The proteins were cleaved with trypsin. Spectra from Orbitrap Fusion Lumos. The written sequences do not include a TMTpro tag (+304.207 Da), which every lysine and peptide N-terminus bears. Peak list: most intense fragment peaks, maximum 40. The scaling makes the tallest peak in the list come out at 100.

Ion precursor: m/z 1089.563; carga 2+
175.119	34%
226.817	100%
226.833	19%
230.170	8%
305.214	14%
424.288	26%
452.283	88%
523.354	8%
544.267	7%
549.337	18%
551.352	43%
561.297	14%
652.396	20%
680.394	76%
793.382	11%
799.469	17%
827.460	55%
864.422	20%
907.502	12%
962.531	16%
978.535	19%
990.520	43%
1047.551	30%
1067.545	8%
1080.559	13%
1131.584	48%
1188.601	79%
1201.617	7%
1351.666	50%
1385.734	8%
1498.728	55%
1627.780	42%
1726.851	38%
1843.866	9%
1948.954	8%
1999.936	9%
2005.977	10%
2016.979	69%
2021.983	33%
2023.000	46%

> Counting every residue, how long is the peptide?
Length: 17 residues.

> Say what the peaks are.
175.119 = y1 +R, 561.297 = y5, 793.382 = y7 +TM, 864.422 = y8 +A, 1131.584 = y11 +PGL, 1188.601 = y12 +G, 1351.666 = y13 +Y, 1498.728 = y14 +F, 1627.780 = y15 +E, 1726.851 = y16 +V, 452.283 = b1 +F, 551.352 = b2 +V, 680.394 = b3 +E, 827.460 = b4 +F, 990.520 = b5 +Y, 1047.551 = b6 +G, 1201.617 = b8 +PG, 1385.734 = b10 +LA, 544.267 = y5-NH3, 424.288 = a1, 523.354 = a2, 652.396 = a3, 799.469 = a4, 962.531 = a5, 1080.559 = prec-H2O^2, 305.214 = cleaved tag

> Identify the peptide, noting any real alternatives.
1. FVEFYGPGLATMSLADR	99%